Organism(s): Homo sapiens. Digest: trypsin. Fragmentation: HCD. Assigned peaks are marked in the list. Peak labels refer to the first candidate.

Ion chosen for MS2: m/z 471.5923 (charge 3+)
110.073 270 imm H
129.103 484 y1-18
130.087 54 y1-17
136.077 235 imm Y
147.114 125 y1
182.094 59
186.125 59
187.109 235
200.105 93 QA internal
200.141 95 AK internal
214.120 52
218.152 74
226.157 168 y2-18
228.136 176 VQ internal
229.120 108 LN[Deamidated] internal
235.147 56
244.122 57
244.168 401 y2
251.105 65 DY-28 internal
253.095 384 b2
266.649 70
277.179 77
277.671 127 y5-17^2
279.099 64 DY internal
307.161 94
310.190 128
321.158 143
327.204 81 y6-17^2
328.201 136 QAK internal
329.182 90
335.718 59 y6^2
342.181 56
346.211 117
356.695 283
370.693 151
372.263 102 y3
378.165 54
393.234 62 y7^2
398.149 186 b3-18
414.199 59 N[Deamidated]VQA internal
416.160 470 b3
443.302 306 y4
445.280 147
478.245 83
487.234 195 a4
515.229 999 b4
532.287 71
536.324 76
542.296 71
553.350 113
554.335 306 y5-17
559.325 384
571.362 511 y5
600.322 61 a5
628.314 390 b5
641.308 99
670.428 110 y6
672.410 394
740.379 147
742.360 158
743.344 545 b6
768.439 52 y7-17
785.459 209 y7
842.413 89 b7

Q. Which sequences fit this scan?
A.
1. HDYVLN[Deamidated]VQAKPK: 0.99

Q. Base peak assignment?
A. m/z 515.229, ion b4, the first 4 residues (HDYV), charge 1+.

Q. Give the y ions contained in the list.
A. y1, y2, y3, y4, y5, y6 and y7.

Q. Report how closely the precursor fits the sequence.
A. Against the calculated m/z of 471.5893, the error is +6.4 ppm.

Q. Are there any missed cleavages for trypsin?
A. No site was missed.